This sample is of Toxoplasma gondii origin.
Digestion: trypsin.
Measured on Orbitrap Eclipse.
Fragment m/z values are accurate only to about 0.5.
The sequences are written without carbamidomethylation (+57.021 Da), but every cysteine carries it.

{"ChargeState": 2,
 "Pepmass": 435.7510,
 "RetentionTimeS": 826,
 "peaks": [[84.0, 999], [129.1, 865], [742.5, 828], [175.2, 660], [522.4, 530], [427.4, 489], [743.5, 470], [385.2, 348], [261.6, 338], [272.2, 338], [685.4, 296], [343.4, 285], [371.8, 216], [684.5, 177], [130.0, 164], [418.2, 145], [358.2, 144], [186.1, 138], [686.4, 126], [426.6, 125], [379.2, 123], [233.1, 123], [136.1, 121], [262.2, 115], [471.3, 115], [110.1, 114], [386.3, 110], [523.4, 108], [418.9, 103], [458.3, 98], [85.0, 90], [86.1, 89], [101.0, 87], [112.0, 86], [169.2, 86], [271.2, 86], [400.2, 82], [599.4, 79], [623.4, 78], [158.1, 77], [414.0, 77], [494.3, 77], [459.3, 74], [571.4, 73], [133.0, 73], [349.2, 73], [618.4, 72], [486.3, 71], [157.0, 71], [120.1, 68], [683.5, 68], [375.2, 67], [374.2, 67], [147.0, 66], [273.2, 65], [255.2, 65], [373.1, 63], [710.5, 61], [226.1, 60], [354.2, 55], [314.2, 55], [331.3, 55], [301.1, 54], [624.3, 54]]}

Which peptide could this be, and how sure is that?
KGYHLPR
How sure: almost certain

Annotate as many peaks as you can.
mz,ion
175.2,y1 +R
272.2,y2 +P
385.2,y3 +L
522.4,y4 +H
261.6,y4^2
685.4,y5 +Y
343.4,y5^2
742.5,y6 +G
371.8,y6^2
186.1,b2 +KG
349.2,b3 +Y
486.3,b4 +H
599.4,b5 +L
255.2,y2-17
169.2,b2-17
331.3,b3-18
458.3,a4
571.4,a5
426.6,precursor-18^2
110.1,imm H
136.1,imm Y
386.3,y3 13C
523.4,y4 13C
686.4,y5 13C
743.5,y6 13C